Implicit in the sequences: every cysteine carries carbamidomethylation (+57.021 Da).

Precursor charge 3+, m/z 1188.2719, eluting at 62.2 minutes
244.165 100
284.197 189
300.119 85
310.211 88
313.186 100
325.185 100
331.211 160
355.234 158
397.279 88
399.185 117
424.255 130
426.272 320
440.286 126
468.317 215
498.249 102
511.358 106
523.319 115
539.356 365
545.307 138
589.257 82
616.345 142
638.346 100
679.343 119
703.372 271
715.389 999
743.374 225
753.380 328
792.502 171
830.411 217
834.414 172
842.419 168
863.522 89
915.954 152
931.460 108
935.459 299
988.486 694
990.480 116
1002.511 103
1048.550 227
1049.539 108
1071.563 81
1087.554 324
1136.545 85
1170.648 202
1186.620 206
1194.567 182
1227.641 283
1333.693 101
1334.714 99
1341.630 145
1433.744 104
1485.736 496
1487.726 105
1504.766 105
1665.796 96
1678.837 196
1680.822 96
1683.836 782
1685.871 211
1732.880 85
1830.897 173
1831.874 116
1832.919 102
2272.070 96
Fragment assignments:
mz,ion
331.211,y3 +VGR
715.389,y6 +PTW
830.411,y7 +D
931.460,y8 +T
988.486,y9 +G
1087.554,y10 +V
1186.620,y11 +V
1485.736,y14 +PSD
743.374,y14 2+
1683.836,y16 +PT
842.419,y16 2+
1830.897,y17 +F
915.954,y17 2+
2272.070,y22
1136.545,y22 2+
284.197,b3 +AVL
397.279,b4 +L
468.317,b5 +A
539.356,b6 +A
792.502,b9 +PGV
863.522,b10 +A
1665.796,y16-H2O
1341.630,y26-H2O 2+
511.358,a6
300.119,int. DPS
325.185,int. APGV
399.185,int. PSDV
424.255,int. PGVAV
523.319,int. PGVAVV
589.257,int. PSAGEF
Assignment: AVLLAAPGVAVVDDPSAGEFPTPSDVVGTDPTWVGR [fairly confident]
Monoisotopic mass: 3561.7991 Da
Cleavages seen: 17 of 35
Organism: Frankia alni

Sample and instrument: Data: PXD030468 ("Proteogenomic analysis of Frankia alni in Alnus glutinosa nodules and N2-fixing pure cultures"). Organism of origin: Frankia alni. Experimental condition: strain: ACN14a. Protein cleavage by trypsin. Instrument used: Q Exactive HF.